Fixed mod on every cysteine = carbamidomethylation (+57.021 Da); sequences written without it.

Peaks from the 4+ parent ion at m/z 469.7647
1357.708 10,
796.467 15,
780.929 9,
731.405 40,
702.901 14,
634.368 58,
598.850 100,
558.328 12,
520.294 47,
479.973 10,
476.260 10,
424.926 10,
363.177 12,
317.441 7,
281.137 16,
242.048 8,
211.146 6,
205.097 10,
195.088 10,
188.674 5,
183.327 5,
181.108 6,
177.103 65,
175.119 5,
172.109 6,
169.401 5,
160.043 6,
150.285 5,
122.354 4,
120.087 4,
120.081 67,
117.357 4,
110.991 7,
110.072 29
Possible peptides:
1) GFLPGHAPFRPLGSLGPR: 0.90
Theoretical neutral mass: 1875.0268 Da | Taxon: Homo sapiens
Explained peaks:
1357.708 10 (none),
796.467 15 (y8),
780.929 9 (none),
731.405 40 (y14++),
702.901 14 (y13++),
634.368 58 (y12++),
598.850 100 (y11++),
558.328 12 (none),
520.294 47 (y15+++),
479.973 10 (none),
476.260 10 (none),
424.926 10 (none),
363.177 12 (internal PGHA),
317.441 7 (none),
281.137 16 (none),
242.048 8 (none),
211.146 6 (internal LP),
205.097 10 (b2),
195.088 10 (internal GH),
188.674 5 (none),
183.327 5 (none),
181.108 6 (none),
177.103 65 (a2),
175.119 5 (y1),
172.109 6 (none),
169.401 5 (none),
160.043 6 (none),
150.285 5 (none),
122.354 4 (none),
120.087 4 (none),
120.081 67 (imm. F),
117.357 4 (none),
110.991 7 (none),
110.072 29 (imm. H)

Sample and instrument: The material is from Homo sapiens. Enzyme used for proteolysis: trypsin. Fragmentation = HCD.